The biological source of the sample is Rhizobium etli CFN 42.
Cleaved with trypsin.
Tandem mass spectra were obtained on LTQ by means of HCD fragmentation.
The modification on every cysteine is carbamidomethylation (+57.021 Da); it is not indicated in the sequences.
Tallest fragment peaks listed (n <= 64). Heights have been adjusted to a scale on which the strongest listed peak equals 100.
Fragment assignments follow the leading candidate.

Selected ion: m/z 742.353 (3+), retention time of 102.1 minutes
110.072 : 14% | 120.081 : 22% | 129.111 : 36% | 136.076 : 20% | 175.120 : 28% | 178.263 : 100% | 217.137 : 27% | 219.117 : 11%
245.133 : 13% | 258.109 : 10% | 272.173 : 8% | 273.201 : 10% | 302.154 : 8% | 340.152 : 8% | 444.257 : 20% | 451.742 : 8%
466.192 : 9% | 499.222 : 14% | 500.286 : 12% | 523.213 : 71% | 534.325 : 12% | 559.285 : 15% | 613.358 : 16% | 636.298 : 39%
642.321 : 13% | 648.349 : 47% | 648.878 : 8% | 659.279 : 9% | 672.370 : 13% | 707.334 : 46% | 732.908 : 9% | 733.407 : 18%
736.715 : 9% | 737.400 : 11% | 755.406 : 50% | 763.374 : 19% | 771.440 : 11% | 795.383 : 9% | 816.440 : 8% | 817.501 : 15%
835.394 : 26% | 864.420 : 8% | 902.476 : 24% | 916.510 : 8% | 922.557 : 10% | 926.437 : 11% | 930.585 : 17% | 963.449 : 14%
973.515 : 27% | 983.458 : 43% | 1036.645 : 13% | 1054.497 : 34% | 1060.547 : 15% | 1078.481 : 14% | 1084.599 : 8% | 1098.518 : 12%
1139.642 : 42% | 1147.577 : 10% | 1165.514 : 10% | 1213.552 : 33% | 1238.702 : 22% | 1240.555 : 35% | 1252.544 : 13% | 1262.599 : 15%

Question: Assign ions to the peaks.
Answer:
ion	m/z
y(1)	175.120
y(3)	466.192
y(4)	523.213
y(5)	636.298
y(6)	707.334
y(7)	835.394
y(8)	963.449
y(9)	1078.481
y(10)	1165.514
y(11)	1252.544
b(6)	642.321
b(7)	755.406
b(8)	902.476
b(8) 2+	451.742
b(9)	973.515
b(10)	1060.547
b(11)	1147.577
b(12)	1262.599
b(15) 2+	795.383
b(7)-H2O	737.400
Imm-F	120.081

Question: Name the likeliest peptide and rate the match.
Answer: SERPTAIFASSDQQAIGCMR
ID confidence: 99%
Further peaks fit a co-eluting peptide: MLGEAGYDPYAAAR, charge 2, m/z 742.85; its peaks: b(2) 245.133, b(3) 302.154, y(6) 648.349, y(7) 763.374, y(8) 926.437, y(9) 983.458, y(10) 1054.497, y(12) 1240.555